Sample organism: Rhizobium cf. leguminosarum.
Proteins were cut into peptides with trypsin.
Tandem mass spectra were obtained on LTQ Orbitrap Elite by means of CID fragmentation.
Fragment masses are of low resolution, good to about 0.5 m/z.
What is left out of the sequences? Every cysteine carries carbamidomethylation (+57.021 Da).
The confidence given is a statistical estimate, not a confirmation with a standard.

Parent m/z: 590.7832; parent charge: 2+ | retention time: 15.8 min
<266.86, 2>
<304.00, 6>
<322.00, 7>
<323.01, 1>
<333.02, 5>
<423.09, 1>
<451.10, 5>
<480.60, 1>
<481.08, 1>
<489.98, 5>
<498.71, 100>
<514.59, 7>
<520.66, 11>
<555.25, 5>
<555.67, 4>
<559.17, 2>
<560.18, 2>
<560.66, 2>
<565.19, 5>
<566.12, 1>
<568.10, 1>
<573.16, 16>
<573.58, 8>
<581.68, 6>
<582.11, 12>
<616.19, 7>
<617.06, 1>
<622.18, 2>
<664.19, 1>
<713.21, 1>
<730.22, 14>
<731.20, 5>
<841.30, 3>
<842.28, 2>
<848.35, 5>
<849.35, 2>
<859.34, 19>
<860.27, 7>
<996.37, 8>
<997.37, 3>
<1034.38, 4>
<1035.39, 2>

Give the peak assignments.
304.00 b3-H2O; 322.00 b3; 333.02 y3; 451.10 b4; 498.71 y9++; 555.25 y10++; 559.17 y5; 565.19 b5; 566.12 b5 13C; 581.68 precursor-H2O++; 616.19 y6; 617.06 y6 13C; 622.18 b6; 730.22 y7; 731.20 y7 13C; 841.30 y8-H2O; 848.35 b8; 849.35 b8 13C; 859.34 y8; 860.27 y8 13C; 996.37 y9; 997.37 y9 13C; 1034.38 b10; 1035.39 b10 13C

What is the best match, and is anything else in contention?
AIHENGPEGEK (confident, 99%)